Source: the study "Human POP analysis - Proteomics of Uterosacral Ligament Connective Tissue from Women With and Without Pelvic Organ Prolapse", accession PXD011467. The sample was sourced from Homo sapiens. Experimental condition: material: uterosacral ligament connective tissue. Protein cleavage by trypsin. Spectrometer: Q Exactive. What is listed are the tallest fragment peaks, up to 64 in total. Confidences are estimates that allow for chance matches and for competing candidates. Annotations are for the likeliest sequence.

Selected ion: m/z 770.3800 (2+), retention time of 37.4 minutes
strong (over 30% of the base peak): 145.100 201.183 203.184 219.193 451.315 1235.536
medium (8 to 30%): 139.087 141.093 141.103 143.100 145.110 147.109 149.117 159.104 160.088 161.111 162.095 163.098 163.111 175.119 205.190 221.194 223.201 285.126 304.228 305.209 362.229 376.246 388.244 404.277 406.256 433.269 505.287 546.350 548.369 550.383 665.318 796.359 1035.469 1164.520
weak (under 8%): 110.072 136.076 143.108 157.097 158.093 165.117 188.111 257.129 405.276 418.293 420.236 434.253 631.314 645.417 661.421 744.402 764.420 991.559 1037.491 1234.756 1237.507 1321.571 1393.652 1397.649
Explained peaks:
mz,ion
175.119,y1+ +R
631.314,y5+
744.402,y6+ +L
1035.469,y8+ +C(+57.02)M
1164.520,y9+ +E
376.246,b1+ +(+304.21)-A
505.287,b2+ +E
665.318,b3+ +C(+57.02)
796.359,b4+ +M
1037.491,b6+ +LQ
158.093,y1-NH3+
305.209,intact tag
Hits: {"(+304.21)-AEC(+57.02)MLQQAER": 0.90}
Formula: C55[13C]7H106N19[15N]O21S2
Theoretical neutral mass: 1538.7488 Da
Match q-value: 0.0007
Protein match: Plastin-2 (LCP1, P13796)
Residues: 334-343
Organism: Homo sapiens
Order not shown by the fragments: Q7-E9